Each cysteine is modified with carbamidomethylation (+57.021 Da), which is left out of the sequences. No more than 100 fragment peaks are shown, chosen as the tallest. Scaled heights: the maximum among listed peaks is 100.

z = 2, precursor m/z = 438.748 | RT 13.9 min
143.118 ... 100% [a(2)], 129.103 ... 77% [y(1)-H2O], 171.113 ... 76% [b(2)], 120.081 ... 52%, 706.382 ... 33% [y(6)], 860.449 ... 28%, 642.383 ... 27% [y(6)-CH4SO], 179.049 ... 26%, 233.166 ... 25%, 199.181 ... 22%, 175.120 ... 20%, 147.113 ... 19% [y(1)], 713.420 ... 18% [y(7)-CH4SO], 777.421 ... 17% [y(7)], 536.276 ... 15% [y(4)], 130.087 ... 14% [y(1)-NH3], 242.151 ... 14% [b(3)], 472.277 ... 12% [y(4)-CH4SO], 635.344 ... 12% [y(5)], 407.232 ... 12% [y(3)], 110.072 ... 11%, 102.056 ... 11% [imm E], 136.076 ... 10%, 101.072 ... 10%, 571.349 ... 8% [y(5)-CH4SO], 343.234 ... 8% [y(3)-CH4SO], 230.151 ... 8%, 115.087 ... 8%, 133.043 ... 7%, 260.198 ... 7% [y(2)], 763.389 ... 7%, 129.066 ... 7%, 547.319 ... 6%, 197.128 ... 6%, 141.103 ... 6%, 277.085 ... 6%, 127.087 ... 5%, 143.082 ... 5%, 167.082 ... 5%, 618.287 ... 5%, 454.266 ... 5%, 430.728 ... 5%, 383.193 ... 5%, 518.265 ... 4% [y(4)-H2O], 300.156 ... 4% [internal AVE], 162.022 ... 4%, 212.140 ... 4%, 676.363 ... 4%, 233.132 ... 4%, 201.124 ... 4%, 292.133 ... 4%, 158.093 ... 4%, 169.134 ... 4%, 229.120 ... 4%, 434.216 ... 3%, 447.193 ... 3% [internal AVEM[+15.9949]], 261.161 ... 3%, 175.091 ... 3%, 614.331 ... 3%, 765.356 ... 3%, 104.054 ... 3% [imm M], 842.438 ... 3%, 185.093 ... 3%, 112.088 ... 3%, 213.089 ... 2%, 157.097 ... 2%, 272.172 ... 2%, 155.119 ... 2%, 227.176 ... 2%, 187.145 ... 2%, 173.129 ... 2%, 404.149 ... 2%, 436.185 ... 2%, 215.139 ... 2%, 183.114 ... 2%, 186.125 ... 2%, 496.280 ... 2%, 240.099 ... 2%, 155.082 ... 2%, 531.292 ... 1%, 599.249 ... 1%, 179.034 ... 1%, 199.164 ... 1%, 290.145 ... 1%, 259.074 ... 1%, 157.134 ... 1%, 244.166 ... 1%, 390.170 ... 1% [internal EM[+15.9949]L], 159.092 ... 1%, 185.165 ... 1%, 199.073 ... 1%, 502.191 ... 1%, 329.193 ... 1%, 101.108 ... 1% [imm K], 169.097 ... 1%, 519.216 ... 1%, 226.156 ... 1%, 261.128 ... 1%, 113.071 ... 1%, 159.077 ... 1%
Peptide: VAAVEM[+15.9949]LK 99%
Bond coverage: 7 of 7 | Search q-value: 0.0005 | Taxon: Homo sapiens | Measured neutral mass: 875.481 Da | Order taken from the database: none

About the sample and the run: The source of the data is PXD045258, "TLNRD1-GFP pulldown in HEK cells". Species: Homo sapiens. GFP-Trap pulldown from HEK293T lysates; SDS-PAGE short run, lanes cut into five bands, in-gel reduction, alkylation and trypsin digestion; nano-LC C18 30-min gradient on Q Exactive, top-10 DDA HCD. The sample: strain: HEK293T; material: cell lysate; genotype: transient expression of GFP; treatment: GFP bait (control); medium: DMEM with 10% fetal bovine serum; extract: GFP-Trap pulldown. Cleavage enzyme: trypsin. Precursors were fragmented using HCD; instrument: Orbitrap Fusion Lumos.